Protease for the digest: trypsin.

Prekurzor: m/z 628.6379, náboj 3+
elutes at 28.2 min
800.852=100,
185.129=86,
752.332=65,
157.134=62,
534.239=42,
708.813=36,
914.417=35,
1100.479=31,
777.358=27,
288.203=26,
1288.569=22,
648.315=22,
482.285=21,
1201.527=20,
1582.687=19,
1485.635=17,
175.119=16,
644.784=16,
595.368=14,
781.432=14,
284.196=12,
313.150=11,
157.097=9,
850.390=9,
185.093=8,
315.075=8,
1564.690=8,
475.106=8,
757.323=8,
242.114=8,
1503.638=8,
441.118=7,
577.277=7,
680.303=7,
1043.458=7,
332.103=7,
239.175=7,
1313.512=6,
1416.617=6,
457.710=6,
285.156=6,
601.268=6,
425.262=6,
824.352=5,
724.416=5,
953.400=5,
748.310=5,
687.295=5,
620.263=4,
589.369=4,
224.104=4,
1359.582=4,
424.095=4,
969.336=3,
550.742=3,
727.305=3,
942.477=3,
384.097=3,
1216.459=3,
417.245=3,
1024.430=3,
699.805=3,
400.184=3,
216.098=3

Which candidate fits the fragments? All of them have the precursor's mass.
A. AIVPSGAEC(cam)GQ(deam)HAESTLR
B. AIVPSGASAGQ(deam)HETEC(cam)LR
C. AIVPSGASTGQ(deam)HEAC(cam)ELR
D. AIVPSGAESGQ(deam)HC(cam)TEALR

Answer: C
Matched b and y ions per candidate: 15 for A, 17 for B, 24 for C and 14 for D.

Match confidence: confident
Annotation: y(15) 2+ at 800.852 | b(2) at 185.129 | y(14) 2+ at 752.332 | a(2) at 157.134 | y(15) 3+ at 534.239 | y(13) 2+ at 708.813 | y(7) at 914.417 | y(9) at 1100.479 | y(6) at 777.358 | y(2) at 288.203 | y(11) at 1288.569 | y(5) at 648.315 | y(10) at 1201.527 | y(15)-H2O at 1582.687 | y(14)-H2O at 1485.635 | y(1) at 175.119 | y(11) 2+ at 644.784 | b(3) at 284.196 | int PSGA at 313.150 | int PS-CO at 157.097 | y(16) 2+ at 850.390 | int PS at 185.093 | int PSG at 242.114 | y(14) at 1503.638 | y(4) at 577.277 | y(12) 2+ at 680.303 | y(8) at 1043.458 | y(13) at 1416.617 | y(7) 2+ at 457.710 | y(10) 2+ at 601.268 | int PSG-H2O at 224.104 | y(9) 2+ at 550.742 | y(3) at 417.245 | y(13)-H2O 2+ at 699.805 | int PSGAS at 400.184 | int SGA at 216.098